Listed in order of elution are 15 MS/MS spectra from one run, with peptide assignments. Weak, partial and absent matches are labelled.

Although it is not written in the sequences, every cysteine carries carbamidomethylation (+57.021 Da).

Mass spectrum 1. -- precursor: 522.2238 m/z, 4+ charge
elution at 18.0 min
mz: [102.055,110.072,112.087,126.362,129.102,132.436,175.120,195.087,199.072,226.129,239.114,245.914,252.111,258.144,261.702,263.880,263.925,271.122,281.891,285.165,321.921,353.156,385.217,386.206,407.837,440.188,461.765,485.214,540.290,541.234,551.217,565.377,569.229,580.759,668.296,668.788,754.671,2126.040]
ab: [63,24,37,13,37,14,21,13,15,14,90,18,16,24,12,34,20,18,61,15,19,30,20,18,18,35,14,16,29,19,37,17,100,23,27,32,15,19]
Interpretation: THNSEVEEDDM[+15.9949]DKHQQK, fairly confident, 90%
Molecular formula: C82H128N26O36S
Peak assignments: y4 at 540.290 | y9++ at 580.759 | b2 at 239.114 | b3 at 353.156 | b4 at 440.188 | b5 at 569.229 | b6 at 668.296 | y1-H2O at 129.102 | y2-NH3 at 258.144 | y3-H2O at 385.217 | y3-NH3 at 386.206 | b5-H2O at 551.217 | a5 at 541.234 | internal HN at 252.111 | Imm-E at 102.055 | Imm-H at 110.072

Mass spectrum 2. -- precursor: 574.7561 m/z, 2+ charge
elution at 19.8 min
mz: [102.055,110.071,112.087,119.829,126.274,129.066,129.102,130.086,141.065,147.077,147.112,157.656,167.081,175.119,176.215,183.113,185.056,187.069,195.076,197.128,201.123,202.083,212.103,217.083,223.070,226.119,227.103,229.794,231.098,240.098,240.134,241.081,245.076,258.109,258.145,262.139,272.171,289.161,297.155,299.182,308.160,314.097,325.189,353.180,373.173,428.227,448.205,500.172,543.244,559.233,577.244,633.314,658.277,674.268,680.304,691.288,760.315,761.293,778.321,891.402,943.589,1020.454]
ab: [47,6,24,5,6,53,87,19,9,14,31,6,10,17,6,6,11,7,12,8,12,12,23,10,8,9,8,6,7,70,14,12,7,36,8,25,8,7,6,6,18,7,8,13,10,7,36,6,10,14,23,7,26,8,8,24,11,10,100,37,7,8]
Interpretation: EQISNEGEDK, confident, 99%
Molecular formula: C45H73N13O22
Peak assignments: y1 at 147.112 | y2 at 262.139 | y4 at 448.205 | y5 at 577.244 | y6 at 691.288 | y7 at 778.321 | y8 at 891.402 | b2 at 258.109 | y1-H2O at 129.102 | y1-NH3 at 130.086 | y3-H2O at 373.173 | y5-H2O at 559.233 | y6-NH3 at 674.268 | y7-H2O at 760.315 | y7-NH3 at 761.293 | b2-H2O at 240.098 | b2-NH3 at 241.081 | b3-H2O at 353.180 | a1 at 102.055 | internal IS-H2O at 183.113 | internal EG at 187.069 | internal IS at 201.123 | internal SN at 202.083 | internal ED-CO at 217.083 | internal ED at 245.076

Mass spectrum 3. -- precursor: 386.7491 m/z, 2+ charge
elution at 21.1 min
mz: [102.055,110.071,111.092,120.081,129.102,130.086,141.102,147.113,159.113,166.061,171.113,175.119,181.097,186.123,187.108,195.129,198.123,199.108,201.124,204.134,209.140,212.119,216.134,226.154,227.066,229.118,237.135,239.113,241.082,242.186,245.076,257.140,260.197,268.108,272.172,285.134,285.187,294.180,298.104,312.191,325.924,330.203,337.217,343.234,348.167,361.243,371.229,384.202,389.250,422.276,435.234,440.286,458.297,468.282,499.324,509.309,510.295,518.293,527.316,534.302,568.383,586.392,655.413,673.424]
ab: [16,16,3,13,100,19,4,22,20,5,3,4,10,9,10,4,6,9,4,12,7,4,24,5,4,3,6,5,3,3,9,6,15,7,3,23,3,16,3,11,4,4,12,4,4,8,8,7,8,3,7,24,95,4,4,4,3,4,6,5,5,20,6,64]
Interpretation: KPTISVK, leaning, 65%; or TIKPSVK, doubtful, 15%
More than one sequence is compatible with the scan.
Peak assignments for the first candidate: y1 at 147.113 | b2 at 226.154 | b4 at 440.286 | b5 at 527.316 | y1-H2O at 129.102 | y1-NH3 at 130.086 | b4-H2O at 422.276 | b5-H2O at 509.309 | b5-NH3 at 510.295 | a5 at 499.324

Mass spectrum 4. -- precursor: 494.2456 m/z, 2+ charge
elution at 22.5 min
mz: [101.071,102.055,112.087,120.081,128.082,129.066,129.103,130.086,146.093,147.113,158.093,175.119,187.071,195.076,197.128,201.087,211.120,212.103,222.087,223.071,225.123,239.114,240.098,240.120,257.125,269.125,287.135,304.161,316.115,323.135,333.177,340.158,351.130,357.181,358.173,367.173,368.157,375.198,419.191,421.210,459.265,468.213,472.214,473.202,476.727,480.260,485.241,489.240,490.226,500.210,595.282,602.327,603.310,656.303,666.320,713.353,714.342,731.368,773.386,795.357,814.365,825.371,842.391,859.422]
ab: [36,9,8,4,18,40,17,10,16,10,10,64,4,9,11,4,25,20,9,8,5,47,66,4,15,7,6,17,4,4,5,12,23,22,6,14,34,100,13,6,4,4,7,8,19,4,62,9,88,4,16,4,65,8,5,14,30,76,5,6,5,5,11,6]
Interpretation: QQQLDAER, confident, 99%
Molecular formula: C39H66N14O16
Peak assignments: y1 at 175.119 | y2 at 304.161 | y3 at 375.198 | y4 at 490.226 | y5 at 603.310 | y6 at 731.368 | y7 at 859.422 | b2 at 257.125 | y1-NH3 at 158.093 | y2-NH3 at 287.135 | y3-NH3 at 358.173 | y4-H2O at 472.214 | y4-NH3 at 473.202 | y6-H2O at 713.353 | y6-NH3 at 714.342 | y7-H2O++ at 421.210 | b2-H2O at 239.114 | b2-NH3 at 240.098 | b3-H2O at 367.173 | b3-NH3 at 368.157 | b4-H2O at 480.260 | b5-H2O at 595.282 | b6-H2O at 666.320 | b7-H2O at 795.357 | a1 at 101.071 | prec-H2O++ at 485.241 | internal DA at 187.071 | internal AE at 201.087 | internal DAE at 316.115 | Imm-E at 102.055 | Imm-R-NH3 at 112.087

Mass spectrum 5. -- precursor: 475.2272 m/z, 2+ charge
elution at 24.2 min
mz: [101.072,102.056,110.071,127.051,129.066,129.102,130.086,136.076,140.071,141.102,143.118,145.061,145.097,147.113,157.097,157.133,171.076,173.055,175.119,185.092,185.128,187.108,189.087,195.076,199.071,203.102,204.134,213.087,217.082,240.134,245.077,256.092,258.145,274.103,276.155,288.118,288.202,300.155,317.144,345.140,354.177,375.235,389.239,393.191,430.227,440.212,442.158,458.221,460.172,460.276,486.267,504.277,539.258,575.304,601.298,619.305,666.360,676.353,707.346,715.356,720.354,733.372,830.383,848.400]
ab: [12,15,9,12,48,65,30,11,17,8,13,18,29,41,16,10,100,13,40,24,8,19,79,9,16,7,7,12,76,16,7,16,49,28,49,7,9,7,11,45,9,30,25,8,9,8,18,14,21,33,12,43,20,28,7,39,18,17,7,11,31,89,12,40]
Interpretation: TDGTDAIEK, confident, 99%
Molecular formula: C38H64N10O18
Peak assignments: y1 at 147.113 | y2 at 276.155 | y3 at 389.239 | y4 at 460.276 | y5 at 575.304 | y6 at 676.353 | y7 at 733.372 | y8 at 848.400 | b2 at 217.082 | b3 at 274.103 | y1-H2O at 129.102 | y1-NH3 at 130.086 | y2-H2O at 258.145 | y7-H2O at 715.356 | y8-H2O at 830.383 | b2-H2O at 199.071 | b3-H2O at 256.092 | a2 at 189.087 | internal DG-CO at 145.061 | internal AI-CO at 157.133 | internal DG at 173.055 | internal AI at 185.128 | internal TDA at 288.118 | internal DAI at 300.155 | internal GTDA at 345.140 | Imm-E at 102.056

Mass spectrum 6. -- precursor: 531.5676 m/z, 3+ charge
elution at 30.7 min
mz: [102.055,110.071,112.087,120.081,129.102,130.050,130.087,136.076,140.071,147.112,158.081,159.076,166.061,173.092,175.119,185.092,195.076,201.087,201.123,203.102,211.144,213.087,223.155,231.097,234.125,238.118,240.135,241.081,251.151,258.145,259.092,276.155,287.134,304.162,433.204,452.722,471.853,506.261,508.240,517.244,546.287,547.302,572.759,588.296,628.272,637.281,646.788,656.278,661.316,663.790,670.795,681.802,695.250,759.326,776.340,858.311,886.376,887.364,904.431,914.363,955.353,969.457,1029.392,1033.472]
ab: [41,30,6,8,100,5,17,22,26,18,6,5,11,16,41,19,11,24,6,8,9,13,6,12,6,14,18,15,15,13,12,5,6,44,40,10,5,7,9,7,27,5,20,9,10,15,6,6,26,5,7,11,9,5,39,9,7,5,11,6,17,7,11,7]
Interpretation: ETAEEEKDDLEER, confident, 99%
Molecular formula: C63H101N17O31
Peak assignments: y1 at 175.119 | y2 at 304.162 | y3 at 433.204 | y4 at 546.287 | y5 at 661.316 | y6 at 776.340 | y7 at 904.431 | y7++ at 452.722 | y8 at 1033.472 | y8++ at 517.244 | y11++ at 681.802 | b2 at 231.097 | y2-NH3 at 287.134 | y8-H2O++ at 508.240 | y9-H2O++ at 572.759 | y10-H2O++ at 637.281 | b2-H2O at 213.087 | b9-H2O at 1029.392 | a1 at 102.055 | a2 at 203.102 | internal TA at 173.092 | internal AE at 201.087 | internal EK-H2O at 240.135 | internal EE-H2O at 241.081 | internal EK at 258.145 | internal EE at 259.092 | Imm-R-NH3 at 112.087

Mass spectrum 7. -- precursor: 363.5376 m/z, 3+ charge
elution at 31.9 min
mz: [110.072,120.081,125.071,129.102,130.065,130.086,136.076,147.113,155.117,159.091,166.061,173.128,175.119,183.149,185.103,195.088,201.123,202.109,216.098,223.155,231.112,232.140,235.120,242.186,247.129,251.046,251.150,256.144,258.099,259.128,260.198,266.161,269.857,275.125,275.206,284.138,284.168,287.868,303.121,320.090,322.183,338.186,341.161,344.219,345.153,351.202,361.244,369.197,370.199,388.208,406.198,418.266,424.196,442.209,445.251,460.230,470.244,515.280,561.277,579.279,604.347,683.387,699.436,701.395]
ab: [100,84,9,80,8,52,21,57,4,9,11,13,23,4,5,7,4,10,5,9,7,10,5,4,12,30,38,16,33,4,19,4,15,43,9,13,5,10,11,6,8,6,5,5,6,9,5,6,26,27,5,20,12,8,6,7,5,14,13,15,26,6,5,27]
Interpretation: IHHPWGTIK, confident, 99%
Molecular formula: C52H77N15O11
Peak assignments: y1 at 147.113 | y2 at 260.198 | y3 at 361.244 | y4 at 418.266 | y5 at 604.347 | y6 at 701.395 | y6++ at 351.202 | b2 at 251.150 | b3 at 388.208 | y1-H2O at 129.102 | y1-NH3 at 130.086 | y2-H2O at 242.186 | y3-NH3 at 344.219 | y4-NH3++ at 201.123 | y6-H2O at 683.387 | b3-H2O at 370.199 | a2 at 223.155 | internal HP at 235.120 | internal HH-CO at 247.129 | internal PW-CO at 256.144 | internal HH at 275.125 | internal PW at 284.138 | internal PWG at 341.161 | internal WGT at 345.153 | internal PWGT at 442.209 | Imm-H at 110.072 | Imm-W at 159.091

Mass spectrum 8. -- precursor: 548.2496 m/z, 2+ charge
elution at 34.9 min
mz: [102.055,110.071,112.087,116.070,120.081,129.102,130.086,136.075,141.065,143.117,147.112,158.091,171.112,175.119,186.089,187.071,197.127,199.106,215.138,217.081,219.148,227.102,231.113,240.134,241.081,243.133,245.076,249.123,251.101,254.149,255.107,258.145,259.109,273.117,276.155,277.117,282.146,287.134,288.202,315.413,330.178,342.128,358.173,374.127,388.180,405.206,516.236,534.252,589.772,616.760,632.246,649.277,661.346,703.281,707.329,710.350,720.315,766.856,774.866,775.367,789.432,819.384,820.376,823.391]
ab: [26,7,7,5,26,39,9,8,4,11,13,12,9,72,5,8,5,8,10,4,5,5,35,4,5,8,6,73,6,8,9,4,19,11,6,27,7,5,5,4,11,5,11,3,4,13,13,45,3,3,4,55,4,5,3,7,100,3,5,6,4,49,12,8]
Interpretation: EFVADETER, confident, 99%
Molecular formula: C46H70N12O19
Peak assignments: y1 at 175.119 | y3 at 405.206 | y4 at 534.252 | y5 at 649.277 | y6 at 720.315 | y7 at 819.384 | b2 at 277.117 | y1-NH3 at 158.091 | y2-NH3 at 287.134 | y3-NH3 at 388.180 | y4-H2O at 516.236 | y5-NH3 at 632.246 | b2-H2O at 259.109 | b3-H2O at 358.173 | a1 at 102.055 | a2 at 249.123 | internal VA-CO at 143.117 | internal VA at 171.112 | internal AD at 187.071 | internal DE-CO at 217.081 | internal DE at 245.076 | Imm-R-NH3 at 112.087 | Imm-F at 120.081

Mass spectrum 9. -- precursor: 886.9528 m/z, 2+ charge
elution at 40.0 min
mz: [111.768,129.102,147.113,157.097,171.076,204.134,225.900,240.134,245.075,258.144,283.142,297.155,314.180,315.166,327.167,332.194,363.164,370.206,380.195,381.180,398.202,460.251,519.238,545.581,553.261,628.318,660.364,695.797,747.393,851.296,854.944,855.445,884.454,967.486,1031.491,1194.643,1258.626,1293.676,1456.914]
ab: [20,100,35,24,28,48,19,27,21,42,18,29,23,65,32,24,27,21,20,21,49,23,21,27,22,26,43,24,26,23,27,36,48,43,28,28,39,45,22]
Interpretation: GVTSAVNIM[+15.9949]HSSLQQGK, confident, 99%
Molecular formula: C73H125N23O26S
Peak assignments: y1 at 147.113 | y2 at 204.134 | y3 at 332.194 | y4 at 460.251 | y6 at 660.364 | y7 at 747.393 | y8 at 884.454 | y9 at 1031.491 | y11 at 1258.626 | b2 at 157.097 | b3 at 258.144 | y3-H2O at 314.180 | y3-NH3 at 315.166 | b3-H2O at 240.134 | b4-H2O at 327.167 | b5-H2O at 398.202 | a2 at 129.102 | internal LQQ at 370.206

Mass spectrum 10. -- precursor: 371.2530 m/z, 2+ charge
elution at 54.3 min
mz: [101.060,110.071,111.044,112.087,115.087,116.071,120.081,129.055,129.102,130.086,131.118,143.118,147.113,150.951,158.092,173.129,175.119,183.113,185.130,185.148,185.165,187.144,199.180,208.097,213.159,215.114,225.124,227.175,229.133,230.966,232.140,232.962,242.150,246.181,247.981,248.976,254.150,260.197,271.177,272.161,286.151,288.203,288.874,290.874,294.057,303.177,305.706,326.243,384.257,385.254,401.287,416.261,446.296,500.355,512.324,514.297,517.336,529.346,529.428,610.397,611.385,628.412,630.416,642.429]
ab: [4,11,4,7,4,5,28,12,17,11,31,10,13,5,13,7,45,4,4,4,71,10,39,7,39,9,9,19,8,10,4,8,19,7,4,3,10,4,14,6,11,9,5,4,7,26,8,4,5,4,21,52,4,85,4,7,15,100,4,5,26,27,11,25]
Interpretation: VLLLAGR, fairly confident, 85%; or VLAGILR, doubtful, 10%
More than one sequence is compatible with the scan.
Molecular formula: C34H64N10O8
Peak assignments for the first candidate: y1 at 175.119 | y2 at 232.140 | y3 at 303.177 | y4 at 416.261 | y5 at 529.346 | y6 at 642.429 | b2 at 213.159 | b3 at 326.243 | y1-NH3 at 158.092 | y2-NH3 at 215.114 | y3-NH3 at 286.151 | y5-NH3 at 512.324 | a2 at 185.165 | internal LA at 185.130 | internal LL-CO at 199.180 | internal LL at 227.175 | internal LAG at 242.150 | Imm-R-NH3 at 112.087

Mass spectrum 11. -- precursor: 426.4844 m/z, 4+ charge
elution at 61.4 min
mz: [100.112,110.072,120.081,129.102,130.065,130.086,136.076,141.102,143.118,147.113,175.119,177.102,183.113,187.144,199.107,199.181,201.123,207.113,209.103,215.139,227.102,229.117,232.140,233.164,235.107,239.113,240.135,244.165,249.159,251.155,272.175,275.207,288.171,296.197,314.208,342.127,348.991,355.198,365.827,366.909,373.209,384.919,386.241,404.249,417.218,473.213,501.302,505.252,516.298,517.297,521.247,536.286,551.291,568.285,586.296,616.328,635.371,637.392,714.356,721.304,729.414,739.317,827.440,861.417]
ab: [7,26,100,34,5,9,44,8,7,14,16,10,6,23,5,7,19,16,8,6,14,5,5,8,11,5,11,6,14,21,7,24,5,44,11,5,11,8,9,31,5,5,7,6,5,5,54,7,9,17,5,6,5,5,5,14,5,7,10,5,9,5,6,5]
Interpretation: LYAHTIAGFLDPEKK, confident, 99%
Molecular formula: C80H123N19O22
Peak assignments: y1 at 147.113 | y2 at 275.207 | y3 at 404.249 | y4 at 501.302 | y4++ at 251.155 | y5 at 616.328 | y6 at 729.414 | y10+++ at 373.209 | b5 at 586.296 | b8 at 827.440 | y1-H2O at 129.102 | y1-NH3 at 130.086 | y3-H2O at 386.241 | b5-H2O at 568.285 | a2 at 249.159 | internal TI-CO at 187.144 | internal PE-CO at 199.107 | internal LD-CO at 201.123 | internal YA-CO at 207.113 | internal AH at 209.103 | internal TI at 215.139 | internal PE at 227.102 | internal LD at 229.117 | internal YA at 235.107 | internal HT at 239.113 | internal DPE at 342.127 | internal PEK at 355.198 | internal YAHT at 473.213 | Imm-H at 110.072 | Imm-F at 120.081 | Imm-Y at 136.076

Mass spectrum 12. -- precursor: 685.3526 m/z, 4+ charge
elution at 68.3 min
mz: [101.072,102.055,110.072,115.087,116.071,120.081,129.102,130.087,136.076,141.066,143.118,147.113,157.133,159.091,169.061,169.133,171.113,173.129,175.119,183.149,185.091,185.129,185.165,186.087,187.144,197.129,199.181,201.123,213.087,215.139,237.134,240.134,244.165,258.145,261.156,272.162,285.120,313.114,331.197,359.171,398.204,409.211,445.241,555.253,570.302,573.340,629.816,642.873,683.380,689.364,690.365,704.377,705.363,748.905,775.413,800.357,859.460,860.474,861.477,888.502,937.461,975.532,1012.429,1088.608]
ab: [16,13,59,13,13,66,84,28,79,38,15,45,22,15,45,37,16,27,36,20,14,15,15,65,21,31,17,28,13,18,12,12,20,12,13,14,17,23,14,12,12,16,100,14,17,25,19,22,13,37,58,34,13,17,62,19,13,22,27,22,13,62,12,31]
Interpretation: ANSGLSM[+15.9949]ESIHVPDPVISIAMKPSNK, fairly confident, 90%
Molecular formula: C117H196N32O39S2
Peak assignments: y1 at 147.113 | y2 at 261.156 | y4 at 445.241 | y5 at 573.340 | y6 at 704.377 | y7 at 775.413 | y8 at 888.502 | y9 at 975.532 | y10 at 1088.608 | y12++ at 642.873 | y14++ at 748.905 | b2 at 186.087 | y1-H2O at 129.102 | y1-NH3 at 130.087 | b2-NH3 at 169.061 | b4-NH3 at 313.114 | internal SGL-H2O at 240.134 | internal SGL at 258.145 | internal SIA at 272.162 | internal VPDP at 409.211 | Imm-E at 102.055 | Imm-H at 110.072

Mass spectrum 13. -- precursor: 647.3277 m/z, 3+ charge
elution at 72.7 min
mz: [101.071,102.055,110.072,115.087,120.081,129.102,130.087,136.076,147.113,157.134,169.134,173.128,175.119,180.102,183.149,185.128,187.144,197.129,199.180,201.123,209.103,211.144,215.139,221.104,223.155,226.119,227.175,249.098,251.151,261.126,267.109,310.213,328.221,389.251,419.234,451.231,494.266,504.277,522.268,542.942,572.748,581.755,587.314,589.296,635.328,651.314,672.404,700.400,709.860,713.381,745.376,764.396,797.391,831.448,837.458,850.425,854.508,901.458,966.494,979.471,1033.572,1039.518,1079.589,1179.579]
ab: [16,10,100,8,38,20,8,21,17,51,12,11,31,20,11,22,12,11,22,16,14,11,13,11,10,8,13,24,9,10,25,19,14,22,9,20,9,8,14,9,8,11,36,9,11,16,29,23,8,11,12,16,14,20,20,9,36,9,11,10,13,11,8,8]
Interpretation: ALEHAFQLEHIM[+15.9949]DLTR, confident, 99%
Molecular formula: C85H134N24O26S
Peak assignments: y1 at 175.119 | y3 at 389.251 | y4 at 504.277 | y5 at 651.314 | y6 at 764.396 | y7 at 901.458 | y11++ at 709.860 | y12++ at 745.376 | y13+++ at 542.942 | b2 at 185.128 | b4 at 451.231 | b4++ at 226.119 | b5 at 522.268 | b7 at 797.391 | b9 at 1039.518 | y5-CH4SO at 587.314 | y6-CH4SO at 700.400 | y7-CH4SO at 837.458 | y8-CH4SO at 966.494 | y9-CH4SO at 1079.589 | y12-CH4SO++ at 713.381 | a2 at 157.134 | Imm-Q at 101.071 | Imm-E at 102.055 | Imm-H at 110.072 | Imm-F at 120.081

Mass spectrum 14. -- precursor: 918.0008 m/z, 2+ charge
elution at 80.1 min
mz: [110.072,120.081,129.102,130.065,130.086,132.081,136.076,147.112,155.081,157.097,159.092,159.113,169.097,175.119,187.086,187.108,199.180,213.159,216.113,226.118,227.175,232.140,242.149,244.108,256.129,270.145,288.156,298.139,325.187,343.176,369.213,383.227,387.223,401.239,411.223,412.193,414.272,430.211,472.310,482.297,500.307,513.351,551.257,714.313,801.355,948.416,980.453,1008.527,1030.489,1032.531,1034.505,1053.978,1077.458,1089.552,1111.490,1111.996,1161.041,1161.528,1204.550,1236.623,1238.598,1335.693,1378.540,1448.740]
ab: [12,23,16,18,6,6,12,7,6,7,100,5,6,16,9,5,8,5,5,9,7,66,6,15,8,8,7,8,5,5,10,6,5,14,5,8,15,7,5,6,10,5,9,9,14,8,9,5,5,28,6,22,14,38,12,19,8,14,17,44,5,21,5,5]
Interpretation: VSSLLVFGPSSETSLVGR, fairly confident, 90%
Molecular formula: C81H135N21O27
Peak assignments: y1 at 175.119 | y2 at 232.140 | y10 at 1032.531 | y11 at 1089.552 | y12 at 1236.623 | y13 at 1335.693 | b2 at 187.108 | b4 at 387.223 | b5 at 500.307 | b2-H2O at 169.097 | b3-H2O at 256.129 | b4-H2O at 369.213 | b5-H2O at 482.297 | a2 at 159.113 | a5 at 472.310 | internal SSL-H2O at 270.145 | internal SSL at 288.156 | internal SSLL at 401.239 | Imm-F at 120.081

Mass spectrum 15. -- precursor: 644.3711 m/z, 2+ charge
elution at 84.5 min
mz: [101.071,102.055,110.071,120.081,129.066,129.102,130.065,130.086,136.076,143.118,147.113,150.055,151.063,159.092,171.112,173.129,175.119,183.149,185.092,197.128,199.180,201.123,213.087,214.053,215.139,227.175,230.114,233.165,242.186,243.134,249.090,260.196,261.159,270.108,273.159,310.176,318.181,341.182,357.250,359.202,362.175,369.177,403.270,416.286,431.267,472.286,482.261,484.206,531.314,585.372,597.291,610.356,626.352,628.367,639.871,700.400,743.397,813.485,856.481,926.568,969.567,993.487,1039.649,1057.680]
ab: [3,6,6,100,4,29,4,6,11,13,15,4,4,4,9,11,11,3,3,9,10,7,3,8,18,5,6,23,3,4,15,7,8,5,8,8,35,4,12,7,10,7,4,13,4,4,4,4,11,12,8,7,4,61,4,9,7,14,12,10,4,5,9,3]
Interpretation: TM[+15.9949]LLLDILPSR, fairly confident, 90%
Molecular formula: C57H102N14O17S
Peak assignments: y1 at 175.119 | y3 at 359.202 | y4 at 472.286 | y5 at 585.372 | y6 at 700.400 | y7 at 813.485 | y8 at 926.568 | y9 at 1039.649 | b2 at 249.090 | b3 at 362.175 | b2-CH4SO at 185.092

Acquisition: The biological material was derived from Homo sapiens. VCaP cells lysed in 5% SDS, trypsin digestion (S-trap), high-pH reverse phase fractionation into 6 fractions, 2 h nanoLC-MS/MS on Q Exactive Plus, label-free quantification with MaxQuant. Sample details: strain: VCaP; material: prostate cancer cell line. Protein cleavage by trypsin. Instrument = Q Exactive Plus; fragmentation = HCD.